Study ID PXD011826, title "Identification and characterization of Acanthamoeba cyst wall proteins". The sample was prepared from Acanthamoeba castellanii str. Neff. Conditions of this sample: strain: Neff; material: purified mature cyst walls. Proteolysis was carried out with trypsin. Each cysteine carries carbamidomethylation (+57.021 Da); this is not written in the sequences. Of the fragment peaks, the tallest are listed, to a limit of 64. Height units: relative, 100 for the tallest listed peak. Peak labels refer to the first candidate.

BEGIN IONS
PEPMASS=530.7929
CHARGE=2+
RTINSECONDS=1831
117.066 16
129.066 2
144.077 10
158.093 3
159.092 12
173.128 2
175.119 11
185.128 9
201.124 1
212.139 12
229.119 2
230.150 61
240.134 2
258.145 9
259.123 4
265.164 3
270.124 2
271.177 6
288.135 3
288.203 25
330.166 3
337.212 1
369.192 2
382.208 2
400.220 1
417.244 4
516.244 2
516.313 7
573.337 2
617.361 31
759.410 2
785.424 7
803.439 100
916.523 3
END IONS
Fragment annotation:
y1: 175.119
y5: 617.361
y6: 803.439
b2: 258.145
b6: 785.424
y1-NH3: 158.093
b2-H2O: 240.134
a2: 230.150
DI-CO internal: 201.124
DI internal: 229.119
immonium W: 159.092
ID: EKWDIITR
Posterior probability: 95%
Not ruled out: none
Molecular formula: C48H77N13O14
Precursor error: -0.0 ppm
Backbone bonds with an ion: 4 of 7
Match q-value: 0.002
Protein match: RNA helicase (ACA1_060220, L8GWB5)
Residues: 618-625
Specificity: one end was not made by the enzyme